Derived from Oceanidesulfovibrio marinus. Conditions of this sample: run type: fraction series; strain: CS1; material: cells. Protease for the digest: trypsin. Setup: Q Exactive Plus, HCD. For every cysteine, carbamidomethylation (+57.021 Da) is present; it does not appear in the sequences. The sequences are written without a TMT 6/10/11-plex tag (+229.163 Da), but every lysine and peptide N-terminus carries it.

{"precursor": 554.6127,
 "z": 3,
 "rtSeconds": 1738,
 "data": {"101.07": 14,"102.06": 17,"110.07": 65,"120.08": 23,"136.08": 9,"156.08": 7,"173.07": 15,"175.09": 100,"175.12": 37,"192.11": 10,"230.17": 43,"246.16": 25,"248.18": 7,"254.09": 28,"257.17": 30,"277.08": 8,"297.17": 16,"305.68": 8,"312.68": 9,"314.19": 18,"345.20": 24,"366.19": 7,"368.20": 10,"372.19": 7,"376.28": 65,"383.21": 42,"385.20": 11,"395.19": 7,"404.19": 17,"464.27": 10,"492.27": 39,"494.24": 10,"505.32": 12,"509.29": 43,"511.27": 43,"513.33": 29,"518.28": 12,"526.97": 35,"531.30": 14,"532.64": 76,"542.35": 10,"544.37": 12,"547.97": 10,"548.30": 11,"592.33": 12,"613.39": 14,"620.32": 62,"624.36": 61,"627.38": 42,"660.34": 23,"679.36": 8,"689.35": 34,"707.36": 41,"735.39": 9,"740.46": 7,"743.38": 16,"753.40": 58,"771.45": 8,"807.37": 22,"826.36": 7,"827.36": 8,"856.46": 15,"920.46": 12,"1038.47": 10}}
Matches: {"DFQSW(ox)ELQHAR": 0.75}
Peak annotations:
101.07	imm(Q)
102.06	imm(E)
110.07	imm(H)
120.08	imm(F)
175.12	y(1)
192.11	y(3)(2+)
230.17	cleaved tag
246.16	y(2)
312.68	y(5)(2+)
345.20	b(1)
366.19	y(3)-NH3
368.20	y(6)-H2O(2+)
383.21	y(3)
464.27	a(2)
492.27	b(2)
494.24	y(4)-NH3
511.27	y(4)
592.33	a(3)
620.32	b(3)
624.36	y(5)
679.36	a(4)
689.35	b(4)-H2O
707.36	b(4)
735.39	y(6)-H2O
753.40	y(6)
1038.47	b(6)